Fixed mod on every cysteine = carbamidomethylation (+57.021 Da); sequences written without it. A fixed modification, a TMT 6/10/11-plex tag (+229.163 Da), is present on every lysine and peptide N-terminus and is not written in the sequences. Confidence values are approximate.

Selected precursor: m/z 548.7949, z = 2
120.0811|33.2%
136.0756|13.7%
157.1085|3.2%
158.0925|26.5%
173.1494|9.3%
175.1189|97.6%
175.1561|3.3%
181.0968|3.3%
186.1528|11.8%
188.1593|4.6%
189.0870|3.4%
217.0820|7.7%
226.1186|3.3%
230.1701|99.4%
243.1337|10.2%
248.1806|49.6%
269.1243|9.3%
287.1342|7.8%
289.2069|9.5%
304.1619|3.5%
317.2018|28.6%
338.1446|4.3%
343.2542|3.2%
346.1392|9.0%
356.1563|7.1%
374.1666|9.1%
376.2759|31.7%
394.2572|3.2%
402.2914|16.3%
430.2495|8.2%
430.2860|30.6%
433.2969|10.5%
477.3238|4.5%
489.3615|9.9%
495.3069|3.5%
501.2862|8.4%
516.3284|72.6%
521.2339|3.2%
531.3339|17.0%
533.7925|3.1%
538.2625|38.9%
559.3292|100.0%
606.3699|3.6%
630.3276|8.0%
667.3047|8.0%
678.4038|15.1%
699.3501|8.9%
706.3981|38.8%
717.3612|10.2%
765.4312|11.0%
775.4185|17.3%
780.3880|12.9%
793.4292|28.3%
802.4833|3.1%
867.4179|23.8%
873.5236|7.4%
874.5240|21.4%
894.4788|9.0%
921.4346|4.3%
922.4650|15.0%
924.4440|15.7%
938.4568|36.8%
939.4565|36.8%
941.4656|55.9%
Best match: SLEFSER (99%)
Modified residues: only the fixed ones
Molecular formula: C45[13C]4H78N11[15N]O16
Calculated mass: 1095.5763 Da
Mass error: -1.0 ppm
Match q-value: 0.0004
Protein match: cAMP-dependent protein kinase type II-beta regulatory subunit (PRKAR2B, P31323)
Position in protein: 279-285
Precursor neutral mass: 1095.575 Da
Identified fragments: 175.1189 -> y1+, 304.1619 -> y2+, 538.2625 -> y4+, 667.3047 -> y5+, 780.3880 -> y6+, 317.2018 -> b1+, 430.2860 -> b2+, 559.3292 -> b3+, 706.3981 -> b4+, 793.4292 -> b5+, 922.4650 -> b6+, 157.1085 -> y1-H2O+, 158.0925 -> y1-NH3+, 287.1342 -> y2-NH3+, 374.1666 -> y3-NH3+, 521.2339 -> y4-NH3+, 775.4185 -> b5-H2O+, 289.2069 -> a1+, 402.2914 -> a2+, 531.3339 -> a3+, 678.4038 -> a4+, 765.4312 -> a5+, 894.4788 -> a6+, 189.0870 -> int(SE-CO), 217.0820 -> int(SE), 243.1337 -> int(LE), 120.0811 -> imm F, 230.1701 -> whole tag

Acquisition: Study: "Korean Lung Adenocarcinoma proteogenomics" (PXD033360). Sample species: Homo sapiens. Peptides were generated by digestion with trypsin. The instrument was Q Exactive, and the fragmentation method was HCD.